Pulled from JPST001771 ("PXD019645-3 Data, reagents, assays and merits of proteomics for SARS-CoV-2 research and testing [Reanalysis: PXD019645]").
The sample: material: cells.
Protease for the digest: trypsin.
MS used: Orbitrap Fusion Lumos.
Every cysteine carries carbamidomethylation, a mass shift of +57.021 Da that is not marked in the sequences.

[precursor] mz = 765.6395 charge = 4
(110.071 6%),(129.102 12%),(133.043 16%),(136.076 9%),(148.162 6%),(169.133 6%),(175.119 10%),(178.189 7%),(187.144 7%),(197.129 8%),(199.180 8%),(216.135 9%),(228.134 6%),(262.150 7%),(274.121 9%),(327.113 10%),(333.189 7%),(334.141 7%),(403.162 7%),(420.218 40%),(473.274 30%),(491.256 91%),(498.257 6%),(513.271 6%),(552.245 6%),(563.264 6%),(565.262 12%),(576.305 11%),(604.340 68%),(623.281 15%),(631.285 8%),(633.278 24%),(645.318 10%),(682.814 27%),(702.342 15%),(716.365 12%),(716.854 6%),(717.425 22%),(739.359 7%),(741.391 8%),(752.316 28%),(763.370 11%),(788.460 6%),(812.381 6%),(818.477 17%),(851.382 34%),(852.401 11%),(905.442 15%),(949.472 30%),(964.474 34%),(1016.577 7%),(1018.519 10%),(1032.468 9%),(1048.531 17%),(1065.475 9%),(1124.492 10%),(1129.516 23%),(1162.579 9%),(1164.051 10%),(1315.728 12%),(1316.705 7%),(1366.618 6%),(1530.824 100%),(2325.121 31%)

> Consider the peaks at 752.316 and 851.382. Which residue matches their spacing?
The spacing comes out at 99.066. That corresponds to valine (V), residue mass 99.068.

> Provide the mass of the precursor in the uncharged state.
3058.529 Da, i.e. (m/z − 1.00728) × 4.

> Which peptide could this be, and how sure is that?
VEAHDAEVLCLEYSKPETGLTLLASASR
Certainty: 99%

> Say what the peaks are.
175.119 y1+
262.150 y2+
333.189 y3+
420.218 y4+
491.256 y5+
604.340 y6+
717.425 y7+
818.477 y8+
1315.728 y13+
1530.824 y15+
1048.531 y19++
552.245 b5+
623.281 b6+
752.316 b7+
851.382 b8+
964.474 b9+
1124.492 b10+
1366.618 b12+
2325.121 b21-H2O+
216.135 int(SK)
274.121 int(LC)
403.162 int(CLE)
498.257 int(PETGL)
110.071 Imm-H
133.043 Imm-C(cam)
136.076 Imm-Y

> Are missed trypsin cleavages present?
No, none.

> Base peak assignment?
It is y15+ at m/z 1530.824: the last 15 residues (SKPETGLTLLASASR), charge 1+.

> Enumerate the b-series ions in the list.
b5, b6, b7, b8, b9, b10 and b12.

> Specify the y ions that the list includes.
y1, y2, y3, y4, y5, y6, y7, y8, y13, y15 and y19.